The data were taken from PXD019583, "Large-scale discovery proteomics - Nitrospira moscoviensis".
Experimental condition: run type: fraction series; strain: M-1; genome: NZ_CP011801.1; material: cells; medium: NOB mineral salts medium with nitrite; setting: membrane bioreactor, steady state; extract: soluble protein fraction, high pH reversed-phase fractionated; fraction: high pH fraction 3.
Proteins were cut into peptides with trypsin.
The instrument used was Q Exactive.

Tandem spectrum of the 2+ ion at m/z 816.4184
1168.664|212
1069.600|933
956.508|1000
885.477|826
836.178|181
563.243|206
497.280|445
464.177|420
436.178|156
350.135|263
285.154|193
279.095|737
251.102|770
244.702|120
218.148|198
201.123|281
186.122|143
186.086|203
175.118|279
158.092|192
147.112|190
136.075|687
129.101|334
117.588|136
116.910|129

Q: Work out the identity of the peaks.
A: y1 +K 147.112, y2 +A 218.148, y8 885.477, y9 +A 956.508, y10 +I 1069.600, y11 +V 1168.664, b2 +DY 279.095, b3 +A 350.135, b4 +N 464.177, b5 +V 563.243, y1-H2O 129.101, y2-NH3 201.123, a2 251.102, a4 436.178, internal AN-CO 158.092, internal AN 186.086, internal ANV 285.154, Imm-Y 136.075

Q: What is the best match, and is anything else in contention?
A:
- DYANVIAPVRADEAK: near certain

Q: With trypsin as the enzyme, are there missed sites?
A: 1 missed: after R10.

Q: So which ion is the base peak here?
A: The ion at m/z 956.508 is y9, corresponding to the last 9 residues (APVRADEAK), charge 1+.

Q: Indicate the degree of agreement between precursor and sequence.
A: Taking 816.4230 as the calculated m/z, the error equals -5.7 ppm.

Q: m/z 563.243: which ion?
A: m/z 563.243, ion b5, the first 5 residues (DYANV), charge 1+.